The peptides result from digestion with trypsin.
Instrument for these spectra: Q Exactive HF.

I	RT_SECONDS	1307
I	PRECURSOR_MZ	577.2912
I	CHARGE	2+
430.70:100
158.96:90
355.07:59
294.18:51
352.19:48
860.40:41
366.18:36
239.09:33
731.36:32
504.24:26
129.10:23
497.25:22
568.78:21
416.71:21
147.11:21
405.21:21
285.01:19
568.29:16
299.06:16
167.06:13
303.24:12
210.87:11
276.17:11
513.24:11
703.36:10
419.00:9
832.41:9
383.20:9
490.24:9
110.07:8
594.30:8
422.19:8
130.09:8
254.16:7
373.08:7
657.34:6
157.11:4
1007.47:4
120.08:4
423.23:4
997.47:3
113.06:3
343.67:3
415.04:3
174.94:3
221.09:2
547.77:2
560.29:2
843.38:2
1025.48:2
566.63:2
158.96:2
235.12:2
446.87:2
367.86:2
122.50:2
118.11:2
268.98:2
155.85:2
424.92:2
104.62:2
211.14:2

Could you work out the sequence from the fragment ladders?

Precursor neutral mass is 1152.568 Da (m/z 577.2912, charge state 2+).

Reading from the C-terminal end, the y series starts at water plus a proton (19.018):
y1 147.11: +128.09 = K
y2 294.18: +147.07 = F
y3 423.23: +129.05 = E
y4 560.29: +137.06 = H
y5 657.34: +97.05 = P
y(n) 997.47: +340.13 = a gap, left open
Beyond the last y ion, up to the whole peptide (MH+): 156.11 = R

b ladder, read from the N-terminal end, beginning with a proton (1.007):
b2 254.16: +253.15 = a gap consistent with P + R
b3 383.20: +129.04 = E
b4 497.25: +114.05 = N
b5 594.30: +97.05 = P
b6 731.36: +137.06 = H
b7 860.40: +129.04 = E
b8 1007.47: +147.07 = F
Delta mass, final b ion to full peptide (MH+ minus water): 128.09 = K

From b 254.16, y 997.47 and the neutral mass: 97.05 = P

We match the spectrum to RPENPHEFK, calculated mass 1152.568 Da.

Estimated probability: 99%
Marked peaks: 110.07: immonium H, 120.08: immonium F, 129.10: y1-H2O, 130.09: y1-NH3, 147.11: y1, 235.12: internal PH, 254.16: b2, 276.17: y2-H2O, 294.18: y2, 366.18: b6 2+, 383.20: b3, 405.21: y3-H2O, 422.19: b7-NH3 2+, 423.23: y3, 430.70: b7 2+, 497.25: b4, 504.24: b8 2+, 560.29: y4, 568.29: prec-H2O 2+, 568.78: prec-NH3 2+, 594.30: b5, 657.34: y5, 703.36: a6, 731.36: b6, 832.41: a7, 843.38: b7-NH3, 860.40: b7, 997.47: y8, 1007.47: b8